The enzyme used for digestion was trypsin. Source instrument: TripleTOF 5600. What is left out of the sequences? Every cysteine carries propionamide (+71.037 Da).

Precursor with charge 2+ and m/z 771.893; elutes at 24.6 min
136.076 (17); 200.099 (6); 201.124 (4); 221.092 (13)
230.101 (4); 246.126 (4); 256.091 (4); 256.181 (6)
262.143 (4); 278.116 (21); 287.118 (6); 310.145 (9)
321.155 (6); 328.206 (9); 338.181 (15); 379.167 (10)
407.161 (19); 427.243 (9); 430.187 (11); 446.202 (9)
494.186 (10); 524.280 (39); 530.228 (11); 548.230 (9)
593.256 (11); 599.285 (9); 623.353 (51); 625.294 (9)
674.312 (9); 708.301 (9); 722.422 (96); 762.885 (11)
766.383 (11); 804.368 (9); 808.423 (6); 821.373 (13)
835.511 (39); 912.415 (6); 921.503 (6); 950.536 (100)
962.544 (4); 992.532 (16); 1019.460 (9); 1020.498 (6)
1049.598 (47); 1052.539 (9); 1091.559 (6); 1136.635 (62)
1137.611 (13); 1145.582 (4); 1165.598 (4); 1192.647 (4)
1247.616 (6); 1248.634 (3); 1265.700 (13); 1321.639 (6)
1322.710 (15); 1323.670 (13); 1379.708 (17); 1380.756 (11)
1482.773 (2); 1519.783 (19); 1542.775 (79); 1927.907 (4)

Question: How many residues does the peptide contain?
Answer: Its length is 14 residues.

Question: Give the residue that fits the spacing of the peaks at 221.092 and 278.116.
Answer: The gap comes to 57.024. The residue that fits is glycine (G), residue mass 57.021.

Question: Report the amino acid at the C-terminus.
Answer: Arginine, written R.

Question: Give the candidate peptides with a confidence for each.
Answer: YGGESVDIVVSVYR (very strong)

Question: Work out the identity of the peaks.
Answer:
136.076 → immonium Y
221.092 → b2
278.116 → b3
321.155 → y2-NH3
338.181 → y2
407.161 → b4
494.186 → b5
524.280 → y4
593.256 → b6
623.353 → y5
722.422 → y6
762.885 → precursor-H2O 2+
821.373 → b8
835.511 → y7
950.536 → y8
1049.598 → y9
1136.635 → y10
1248.634 → y11-NH3
1322.710 → y12
1379.708 → y13
1542.775 → precursor

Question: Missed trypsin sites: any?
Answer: There are none.

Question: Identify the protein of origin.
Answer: Myomesin-2 (myom2b, A0A8P4G035), residues 1337 to 1350.

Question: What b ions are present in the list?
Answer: b2, b3, b4, b5, b6 and b8.